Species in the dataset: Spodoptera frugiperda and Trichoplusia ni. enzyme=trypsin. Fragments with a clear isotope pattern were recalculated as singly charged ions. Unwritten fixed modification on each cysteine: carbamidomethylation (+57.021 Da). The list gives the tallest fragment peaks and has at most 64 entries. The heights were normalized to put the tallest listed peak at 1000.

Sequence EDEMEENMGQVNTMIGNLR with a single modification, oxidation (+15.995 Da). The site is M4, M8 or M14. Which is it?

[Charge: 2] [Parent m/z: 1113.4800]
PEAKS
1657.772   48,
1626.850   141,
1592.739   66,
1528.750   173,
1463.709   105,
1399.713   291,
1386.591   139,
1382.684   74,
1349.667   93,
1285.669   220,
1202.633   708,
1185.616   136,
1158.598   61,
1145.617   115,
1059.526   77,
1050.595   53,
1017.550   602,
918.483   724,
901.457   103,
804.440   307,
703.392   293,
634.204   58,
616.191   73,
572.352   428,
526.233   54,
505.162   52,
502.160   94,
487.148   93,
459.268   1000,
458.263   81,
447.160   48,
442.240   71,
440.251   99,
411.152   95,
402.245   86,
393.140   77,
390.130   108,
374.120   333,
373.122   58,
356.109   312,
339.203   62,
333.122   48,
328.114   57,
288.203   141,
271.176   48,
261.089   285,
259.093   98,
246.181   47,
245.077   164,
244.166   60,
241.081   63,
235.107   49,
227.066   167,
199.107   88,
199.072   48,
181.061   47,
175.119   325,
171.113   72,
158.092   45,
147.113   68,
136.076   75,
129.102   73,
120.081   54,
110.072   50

Compatible with y12 at 1349.667, y13 at 1463.709 and y14 at 1592.739: M8. Not compatible: M4. Evidence: y8 at 918.483, y9 at 1017.550 and y11 at 1202.633. Fits M8. Does not fit M14. Assigned site M8: EDEMEENM[+15.9949]GQVNTMIGNLR.

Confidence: confident
Identified fragments: y1-17 = 158.092, int IG = 171.113, y1 = 175.119, b2-18 = 227.066, int EE-18 = 241.081, b2 = 245.077, int EE = 259.093, int EM = 261.089, y2-17 = 271.176, y2 = 288.203, int M[+15.9949]GQ = 333.122, b3-18 = 356.109, b3 = 374.120, y3 = 402.245, y4-17 = 442.240, y4 = 459.268, b4-18 = 487.148, b4 = 505.162, y5 = 572.352, b5-18 = 616.191, b5 = 634.204, y6 = 703.392, y7 = 804.440, y8-17 = 901.457, y8 = 918.483, y9 = 1017.550, y10 = 1145.617, y11-17 = 1185.616, y11 = 1202.633, y12-64 = 1285.669, y12 = 1349.667, y13-64 = 1399.713, y13 = 1463.709, y14-64 = 1528.750, y14 = 1592.739